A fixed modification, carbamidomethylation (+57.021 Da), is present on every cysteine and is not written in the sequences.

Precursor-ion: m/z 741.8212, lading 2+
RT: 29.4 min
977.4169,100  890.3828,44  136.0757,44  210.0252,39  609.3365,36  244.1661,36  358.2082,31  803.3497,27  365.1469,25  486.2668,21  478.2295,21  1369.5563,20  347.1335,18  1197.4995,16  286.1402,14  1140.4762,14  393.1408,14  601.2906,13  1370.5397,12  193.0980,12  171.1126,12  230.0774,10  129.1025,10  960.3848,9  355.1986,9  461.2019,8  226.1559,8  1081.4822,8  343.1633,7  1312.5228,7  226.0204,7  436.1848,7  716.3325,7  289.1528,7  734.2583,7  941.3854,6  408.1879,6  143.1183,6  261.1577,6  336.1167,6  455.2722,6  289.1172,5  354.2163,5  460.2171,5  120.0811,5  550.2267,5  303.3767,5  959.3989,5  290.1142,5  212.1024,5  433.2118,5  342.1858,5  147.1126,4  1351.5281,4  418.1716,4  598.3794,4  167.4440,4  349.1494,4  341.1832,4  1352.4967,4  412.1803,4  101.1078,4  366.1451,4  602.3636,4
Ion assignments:
y(1) +K	147.1126
y(2) +P	244.1661
y(4) +NQ	486.2668
y(5) +D	601.2906
y(6) +D	716.3325
y(7) +S	803.3497
y(8) +S	890.3828
y(9) +S	977.4169
y(10) +Y	1140.4762
y(11) +G	1197.4995
y(12) +D	1312.5228
y(13) +G	1369.5563
b(2) +IG	171.1126
b(3) +D	286.1402
b(4) +G	343.1633
y(1)-H2O	129.1025
y(2)-H2O	226.1559
y(3)-NH3	355.1986
y(9)-H2O	959.3989
y(9)-NH3	960.3848
y(13)-H2O	1351.5281
a(2)	143.1183
int DN	230.0774
int DGY	336.1167
int GDGY	393.1408
imm K	101.1078
imm Y	136.0757
Sequence: IGDGYSSSDDNQPK (confident)
Modifications: none | Chemical formula: C60H91N17O27 | Calculated monoisotopic mass: 1481.6270 Da | Share of listed intensity explained: 58% | Cleavages seen: 12 of 13 | Order not shown by the fragments: N11-Q12

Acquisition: Protease: trypsin. MS instrument: Q Exactive | fragmentation: HCD.